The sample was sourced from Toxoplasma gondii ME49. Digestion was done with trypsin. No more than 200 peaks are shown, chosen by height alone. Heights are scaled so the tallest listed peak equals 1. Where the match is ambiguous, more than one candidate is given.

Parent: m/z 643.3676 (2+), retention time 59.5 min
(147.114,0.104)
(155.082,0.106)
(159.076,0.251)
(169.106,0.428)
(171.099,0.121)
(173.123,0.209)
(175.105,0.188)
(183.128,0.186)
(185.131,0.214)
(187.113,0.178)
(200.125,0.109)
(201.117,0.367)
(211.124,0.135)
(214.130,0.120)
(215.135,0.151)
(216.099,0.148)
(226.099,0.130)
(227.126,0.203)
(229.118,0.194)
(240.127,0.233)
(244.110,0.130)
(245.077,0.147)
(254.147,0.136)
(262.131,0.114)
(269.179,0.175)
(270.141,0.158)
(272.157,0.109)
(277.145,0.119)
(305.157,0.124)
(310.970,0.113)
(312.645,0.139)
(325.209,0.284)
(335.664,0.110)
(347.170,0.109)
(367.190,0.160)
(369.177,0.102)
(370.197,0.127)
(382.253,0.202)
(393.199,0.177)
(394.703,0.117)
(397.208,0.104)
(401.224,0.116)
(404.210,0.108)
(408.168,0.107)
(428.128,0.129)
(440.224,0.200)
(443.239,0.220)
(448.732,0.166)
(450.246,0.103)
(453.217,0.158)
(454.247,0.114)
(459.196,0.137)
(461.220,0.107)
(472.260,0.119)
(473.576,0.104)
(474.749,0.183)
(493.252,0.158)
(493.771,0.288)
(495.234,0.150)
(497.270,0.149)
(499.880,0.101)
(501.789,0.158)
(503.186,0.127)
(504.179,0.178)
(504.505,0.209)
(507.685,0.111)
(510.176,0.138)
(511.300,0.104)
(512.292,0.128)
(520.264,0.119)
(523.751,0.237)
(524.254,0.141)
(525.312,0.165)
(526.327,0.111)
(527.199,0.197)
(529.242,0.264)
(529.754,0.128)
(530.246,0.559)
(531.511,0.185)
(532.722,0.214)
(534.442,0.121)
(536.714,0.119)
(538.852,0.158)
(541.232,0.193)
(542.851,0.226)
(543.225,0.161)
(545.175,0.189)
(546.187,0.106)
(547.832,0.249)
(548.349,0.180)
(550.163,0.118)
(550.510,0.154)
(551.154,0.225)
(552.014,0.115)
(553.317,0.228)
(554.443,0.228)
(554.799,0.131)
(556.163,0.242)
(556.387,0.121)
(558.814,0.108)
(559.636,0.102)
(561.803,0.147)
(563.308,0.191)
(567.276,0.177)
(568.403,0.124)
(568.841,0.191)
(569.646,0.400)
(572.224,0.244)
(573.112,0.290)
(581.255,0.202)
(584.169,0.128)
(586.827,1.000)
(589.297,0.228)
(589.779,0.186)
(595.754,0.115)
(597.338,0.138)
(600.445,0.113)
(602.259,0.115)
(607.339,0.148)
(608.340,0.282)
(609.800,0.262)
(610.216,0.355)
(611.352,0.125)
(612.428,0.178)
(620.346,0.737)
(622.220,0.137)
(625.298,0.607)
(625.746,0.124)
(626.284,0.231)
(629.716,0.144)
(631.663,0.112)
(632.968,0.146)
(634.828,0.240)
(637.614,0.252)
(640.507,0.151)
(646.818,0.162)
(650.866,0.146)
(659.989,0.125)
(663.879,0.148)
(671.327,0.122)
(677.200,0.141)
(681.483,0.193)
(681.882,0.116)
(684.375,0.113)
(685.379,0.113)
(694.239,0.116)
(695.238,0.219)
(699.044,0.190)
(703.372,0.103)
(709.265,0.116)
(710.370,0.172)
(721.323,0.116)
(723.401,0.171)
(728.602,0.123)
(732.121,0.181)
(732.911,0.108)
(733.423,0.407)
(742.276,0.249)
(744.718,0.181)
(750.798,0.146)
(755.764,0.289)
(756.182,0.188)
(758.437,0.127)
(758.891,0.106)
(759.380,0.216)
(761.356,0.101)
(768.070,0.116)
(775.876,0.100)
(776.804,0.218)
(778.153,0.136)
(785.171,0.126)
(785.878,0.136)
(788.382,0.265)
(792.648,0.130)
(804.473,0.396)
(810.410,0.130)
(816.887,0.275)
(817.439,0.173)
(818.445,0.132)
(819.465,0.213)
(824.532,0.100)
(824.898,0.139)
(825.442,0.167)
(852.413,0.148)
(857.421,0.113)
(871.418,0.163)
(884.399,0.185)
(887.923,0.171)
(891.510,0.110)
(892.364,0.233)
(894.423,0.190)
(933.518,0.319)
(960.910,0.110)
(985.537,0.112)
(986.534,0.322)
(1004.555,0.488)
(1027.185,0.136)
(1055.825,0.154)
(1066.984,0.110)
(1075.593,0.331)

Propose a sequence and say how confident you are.
1) LPAAEALGIQFR	confident, 99%

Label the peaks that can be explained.
y3 = 450.246 | y5 = 620.346 | y7 = 804.473 | y8 = 933.518 | y9 = 1004.555 | y10 = 1075.593 | y11++ = 586.827 | b8 = 723.401 | y2-NH3 = 305.157 | y9-H2O = 986.534 | y9-H2O++ = 493.771

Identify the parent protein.
VTC domain-containing protein (TGME49_299080, S8GSS4), residues 490 to 501.

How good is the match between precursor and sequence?
The m/z calculates to 643.3668, so the error is +1.3 ppm.

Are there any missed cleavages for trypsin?
None.